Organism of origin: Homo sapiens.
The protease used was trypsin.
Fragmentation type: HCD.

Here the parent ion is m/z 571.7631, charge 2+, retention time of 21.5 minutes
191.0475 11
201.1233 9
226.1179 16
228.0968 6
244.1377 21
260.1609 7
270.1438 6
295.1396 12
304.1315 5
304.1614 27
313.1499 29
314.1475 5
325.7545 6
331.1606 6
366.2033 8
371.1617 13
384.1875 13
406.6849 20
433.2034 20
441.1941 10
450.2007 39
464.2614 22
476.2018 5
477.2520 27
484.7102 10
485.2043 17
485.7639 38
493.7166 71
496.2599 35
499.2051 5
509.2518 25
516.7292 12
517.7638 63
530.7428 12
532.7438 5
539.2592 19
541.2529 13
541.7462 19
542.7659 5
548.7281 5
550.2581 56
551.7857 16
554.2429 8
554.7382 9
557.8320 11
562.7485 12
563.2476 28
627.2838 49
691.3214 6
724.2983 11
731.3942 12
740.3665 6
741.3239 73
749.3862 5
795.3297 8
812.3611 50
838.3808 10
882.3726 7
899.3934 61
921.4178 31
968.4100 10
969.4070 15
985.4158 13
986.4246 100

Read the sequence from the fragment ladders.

The precursor is at m/z 571.7631, its charge is 2+, and its neutral mass is 1141.512 Da.

y-ion ladder, read starting at the C-terminus, from H2O plus a proton (19.018):
y2 304.1614: +285.1436 = a gap that fits E + R, or V + W (order open)
y3 433.2034: +129.0420 = E
y5 627.2838: +194.0804 = a gap that fits G + H (order open)
y6 741.3239: +114.0401 = N
y7 812.3611: +71.0372 = A
y8 899.3934: +87.0323 = S
y9 986.4246: +87.0312 = S
End of the y ladder to MH+: 156.09 = a gap that fits R, or G + V (order open)

Reading the b ions from the N-terminus, with a proton (1.007) as the start:
b 331.1606: +330.1533 = an unread stretch
b 968.4100: +637.2494 = an unread stretch
Going from the last b ion to the whole peptide (MH+ minus water): 156.10 = R

Between the cleavages of b 968.4100 and y 304.1614, by the precursor mass: 129.05 = E

From these steps alone: <156.09>SSAN<194.0804>EER.

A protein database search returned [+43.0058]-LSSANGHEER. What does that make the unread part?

[+43.0058]-L weighs 156.090, for the gap of 156.09.
GH weighs 194.080, for the gap of 194.0804.
Calculated mass 1141.511 Da; observed 1141.512 Da.

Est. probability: 99%
Peak identities: y2 (304.1614) | y3 (433.2034) | y5 (627.2838) | y5++ (314.1475) | y6 (741.3239) | y6++ (371.1617) | y7 (812.3611) | y7++ (406.6849) | y8 (899.3934) | y8++ (450.2007) | y9 (986.4246) | y9++ (493.7166) | b3 (331.1606) | b9 (968.4100) | b9++ (484.7102) | y6-NH3 (724.2983) | y7-NH3 (795.3297) | y8-NH3 (882.3726) | y8-H2O++ (441.1941) | y9-NH3 (969.4070) | y9-NH3++ (485.2043) | b2-H2O (226.1179) | b3-H2O (313.1499) | b4-H2O (384.1875) | p-NH3++ (563.2476)